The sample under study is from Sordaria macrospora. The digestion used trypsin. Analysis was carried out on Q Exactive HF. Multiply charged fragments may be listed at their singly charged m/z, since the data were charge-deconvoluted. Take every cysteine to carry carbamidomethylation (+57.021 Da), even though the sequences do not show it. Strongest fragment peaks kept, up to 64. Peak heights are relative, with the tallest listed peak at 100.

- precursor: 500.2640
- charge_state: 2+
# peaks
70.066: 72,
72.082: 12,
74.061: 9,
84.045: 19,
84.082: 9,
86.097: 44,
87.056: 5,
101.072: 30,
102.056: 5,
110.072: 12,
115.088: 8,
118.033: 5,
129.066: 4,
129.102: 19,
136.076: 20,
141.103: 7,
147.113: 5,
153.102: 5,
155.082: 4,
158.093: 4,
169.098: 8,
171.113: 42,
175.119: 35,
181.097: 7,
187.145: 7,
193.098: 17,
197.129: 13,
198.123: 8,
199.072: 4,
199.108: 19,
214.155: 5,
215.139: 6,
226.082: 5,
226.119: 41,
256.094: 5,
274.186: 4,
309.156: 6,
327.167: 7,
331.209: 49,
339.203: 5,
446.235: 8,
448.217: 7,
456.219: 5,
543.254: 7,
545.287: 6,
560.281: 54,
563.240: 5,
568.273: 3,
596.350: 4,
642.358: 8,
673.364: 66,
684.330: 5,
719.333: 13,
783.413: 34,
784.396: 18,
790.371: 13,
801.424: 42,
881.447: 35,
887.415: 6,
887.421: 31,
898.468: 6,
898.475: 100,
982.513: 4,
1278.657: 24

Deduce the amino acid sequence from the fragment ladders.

Precursor: m/z 500.2640; charge: 2+; neutral mass: 998.513 Da.

For the y series, read from the C-terminus and start from water plus a proton (19.018):
y1 175.119: +156.101 = R
y2 274.186: +99.067 = V
y3 331.209: +57.023 = G
y4 446.235: +115.026 = D
y5 560.281: +114.046 = N
y6 673.364: +113.083 = L/I
y7 801.424: +128.060 = Q
y8 898.475: +97.051 = P
What remains between the final y ion and the whole peptide (MH+)? 101.05 = T

From the N-terminus, the b series, with one proton (1.007) as its origin:
b2 199.108: +198.101 = a gap, perhaps P + T
b3 327.167: +128.059 = Q

The matching peptide is TPQINDGVR; 998.515 Da is its calculated mass. Note that the steps do not separate L from I.

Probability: 99%
Annotation: 70.066 = immonium P | 72.082 = immonium V | 74.061 = a1 | 84.045 = immonium Q-NH3 | 86.097 = immonium L/I | 87.056 = immonium N | 101.072 = immonium Q | 158.093 = y1-NH3 | 171.113 = a2 | 175.119 = y1 | 181.097 = b2-H2O | 198.123 = internal PQ-CO | 199.108 = b2 | 226.119 = internal PQ | 274.186 = y2 | 309.156 = b3-H2O | 327.167 = b3 | 331.209 = y3 | 339.203 = internal PQI | 446.235 = y4 | 543.254 = y5-NH3 | 560.281 = y5 | 568.273 = internal PQIND | 673.364 = y6 | 783.413 = y7-H2O | 784.396 = y7-NH3 | 801.424 = y7 | 881.447 = y8-NH3 | 898.475 = y8